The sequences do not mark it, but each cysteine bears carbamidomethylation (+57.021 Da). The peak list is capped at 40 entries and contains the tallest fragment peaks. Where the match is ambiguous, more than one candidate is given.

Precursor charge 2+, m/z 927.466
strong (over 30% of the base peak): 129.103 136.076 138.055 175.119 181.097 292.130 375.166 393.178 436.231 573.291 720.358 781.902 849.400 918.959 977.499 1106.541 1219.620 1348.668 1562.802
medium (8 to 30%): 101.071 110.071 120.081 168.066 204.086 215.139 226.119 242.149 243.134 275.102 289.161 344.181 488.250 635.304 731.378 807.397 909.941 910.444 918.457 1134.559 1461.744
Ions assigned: 175.119 -> y1, 289.161 -> y2, 436.231 -> y3, 573.291 -> y4, 720.358 -> y5, 849.400 -> y6, 977.499 -> y7, 1106.541 -> y8, 1219.620 -> y9, 1348.668 -> y10, 1461.744 -> y11, 731.378 -> y11++, 1562.802 -> y12, 781.902 -> y12++, 292.130 -> b2, 393.178 -> b3, 635.304 -> b5, 1134.559 -> b9, 275.102 -> b2-NH3, 375.166 -> b3-H2O, 488.250 -> b4-H2O, 918.457 -> parent-H2O++, 918.959 -> parent-NH3++, 215.139 -> internal-TL, 243.134 -> internal-LE, 344.181 -> internal-TLE, 101.071 -> imm Q, 110.071 -> imm H, 120.081 -> imm F, 136.076 -> imm Y
Peptide call: YQTLELEKEFHFNR
Conf.: secure, 99%
Modified residues: none | Formula: C85H124N22O25 | Explained intensity: 82% | Backbone bonds with an ion: 12 of 13 | Observed mass: 1852.917 Da | Residues the ladder does not order: Y1-Q2

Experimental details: The sample is from Homo sapiens. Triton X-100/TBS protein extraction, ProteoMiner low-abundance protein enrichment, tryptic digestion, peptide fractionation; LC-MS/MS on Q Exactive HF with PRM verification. Sample details: material: kidney tissue; method: LC-MS/MS, Q Exactive HF. Peptides were generated by digestion with trypsin. Which fragmentation method? HCD.